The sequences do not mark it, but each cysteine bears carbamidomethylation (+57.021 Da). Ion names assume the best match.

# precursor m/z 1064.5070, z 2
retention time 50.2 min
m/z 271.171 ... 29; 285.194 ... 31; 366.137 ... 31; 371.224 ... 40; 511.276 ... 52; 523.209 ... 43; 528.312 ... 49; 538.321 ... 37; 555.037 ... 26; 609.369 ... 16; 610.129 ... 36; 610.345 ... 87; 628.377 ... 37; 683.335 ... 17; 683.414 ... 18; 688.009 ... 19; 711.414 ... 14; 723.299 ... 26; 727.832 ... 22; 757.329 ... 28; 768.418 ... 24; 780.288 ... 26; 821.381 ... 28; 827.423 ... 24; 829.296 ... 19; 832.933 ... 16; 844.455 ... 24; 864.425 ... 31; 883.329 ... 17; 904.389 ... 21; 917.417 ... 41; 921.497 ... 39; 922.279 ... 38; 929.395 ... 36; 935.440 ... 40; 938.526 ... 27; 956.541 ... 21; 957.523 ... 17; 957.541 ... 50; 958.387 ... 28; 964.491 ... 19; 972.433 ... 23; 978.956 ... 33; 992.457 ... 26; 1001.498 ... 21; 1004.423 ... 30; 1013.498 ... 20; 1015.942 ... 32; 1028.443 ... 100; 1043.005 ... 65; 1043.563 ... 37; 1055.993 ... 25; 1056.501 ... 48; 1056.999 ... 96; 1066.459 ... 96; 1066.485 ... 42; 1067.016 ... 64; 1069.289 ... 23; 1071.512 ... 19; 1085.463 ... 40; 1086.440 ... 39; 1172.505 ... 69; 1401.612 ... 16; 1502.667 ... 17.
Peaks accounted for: 1028.44 [y9], 1057.00 [parent-NH3++ M+2], 610.35 [b6-NH3], 1172.51 [y11], 511.28 [b5-NH3], 528.31 [b5], 1056.50 [parent-NH3++ M+1], 371.22 [y3-H2O], 1085.46 [y10], 1043.56 [b10], 938.53 [b9-H2O], 1055.99 [parent-NH3++], 956.54 [b9], 683.34 [y5], 609.37 [b6-H2O]
First choice: ATAIK(carb)VTDISGGCGAMYEIK (0.35) / another sequence or form (0.65)
Neutral mass: 2126.999 Da

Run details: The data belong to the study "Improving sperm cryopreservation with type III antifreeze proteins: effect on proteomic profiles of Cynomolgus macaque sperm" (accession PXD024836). Sample details: organism: Macaca fascicularis; material: sperm. Protease for the digest: trypsin. The spectra were recorded on timsTOF Pro.